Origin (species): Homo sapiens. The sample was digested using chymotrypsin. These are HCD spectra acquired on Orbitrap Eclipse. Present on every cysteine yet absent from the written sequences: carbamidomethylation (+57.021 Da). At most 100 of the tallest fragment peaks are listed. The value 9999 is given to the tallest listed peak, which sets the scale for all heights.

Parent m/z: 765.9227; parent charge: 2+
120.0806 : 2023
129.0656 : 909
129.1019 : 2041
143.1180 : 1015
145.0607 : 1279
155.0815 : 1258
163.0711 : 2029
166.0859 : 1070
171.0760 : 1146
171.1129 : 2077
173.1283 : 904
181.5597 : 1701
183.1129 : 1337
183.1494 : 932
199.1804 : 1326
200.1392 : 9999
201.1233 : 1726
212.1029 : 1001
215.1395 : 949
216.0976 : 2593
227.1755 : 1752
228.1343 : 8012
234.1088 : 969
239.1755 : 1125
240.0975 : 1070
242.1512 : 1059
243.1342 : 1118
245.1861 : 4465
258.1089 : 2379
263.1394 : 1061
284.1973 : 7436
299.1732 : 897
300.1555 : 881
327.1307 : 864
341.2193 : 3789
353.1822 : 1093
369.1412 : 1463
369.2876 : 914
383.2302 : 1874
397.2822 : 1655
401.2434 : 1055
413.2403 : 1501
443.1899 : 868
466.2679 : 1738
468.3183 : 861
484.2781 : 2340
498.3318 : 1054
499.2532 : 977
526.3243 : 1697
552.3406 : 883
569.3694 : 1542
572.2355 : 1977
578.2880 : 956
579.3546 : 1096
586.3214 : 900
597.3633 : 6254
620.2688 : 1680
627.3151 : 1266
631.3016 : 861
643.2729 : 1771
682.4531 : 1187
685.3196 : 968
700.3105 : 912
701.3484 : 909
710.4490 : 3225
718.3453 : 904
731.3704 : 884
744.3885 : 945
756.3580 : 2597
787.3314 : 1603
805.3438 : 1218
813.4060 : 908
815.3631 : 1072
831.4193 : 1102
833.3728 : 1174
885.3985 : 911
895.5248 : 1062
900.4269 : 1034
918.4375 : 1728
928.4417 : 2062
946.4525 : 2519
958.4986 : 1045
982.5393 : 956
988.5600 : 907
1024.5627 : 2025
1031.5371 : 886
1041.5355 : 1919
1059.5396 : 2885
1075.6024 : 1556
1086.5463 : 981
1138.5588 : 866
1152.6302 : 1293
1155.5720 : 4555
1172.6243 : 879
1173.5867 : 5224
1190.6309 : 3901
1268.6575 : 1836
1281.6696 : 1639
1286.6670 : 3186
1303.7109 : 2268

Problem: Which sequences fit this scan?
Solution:
1) NLIDSGTKEGASILL	99%

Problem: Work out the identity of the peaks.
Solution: 245.1861 [y2]; 988.5600 [y10]; 1075.6024 [y11]; 1190.6309 [y12]; 1303.7109 [y13]; 228.1343 [b2]; 341.2193 [b3]; 701.3484 [b7]; 958.4986 [b9]; 1086.5463 [b11]; 1173.5867 [b12]; 1286.6670 [b13]; 227.1755 [y2-H2O]; 498.3318 [y5-H2O]; 1172.6243 [y12-H2O]; 499.2532 [b10-H2O 2+]; 1155.5720 [b12-H2O]; 578.2880 [b12-H2O 2+]; 1268.6575 [b13-H2O]; 200.1392 [a2]; 216.0976 [int(GAS)]; 240.0975 [int(EGA-H2O)]; 258.1089 [int(EGA)]

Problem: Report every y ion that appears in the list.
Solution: y2, y10, y11, y12 and y13.

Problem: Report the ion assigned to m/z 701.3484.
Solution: The ion b7 accounts for m/z 701.3484: the first 7 residues (NLIDSGT), charge 1+.

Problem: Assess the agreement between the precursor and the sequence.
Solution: Taking 765.9223 as the calculated m/z, the error equals +0.5 ppm.

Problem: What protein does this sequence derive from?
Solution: Methylmalonate-semialdehyde/malonate-semialdehyde dehydrogenase [acylating], mitochondrial (ALDH6A1, Q02252), residues 369 to 383.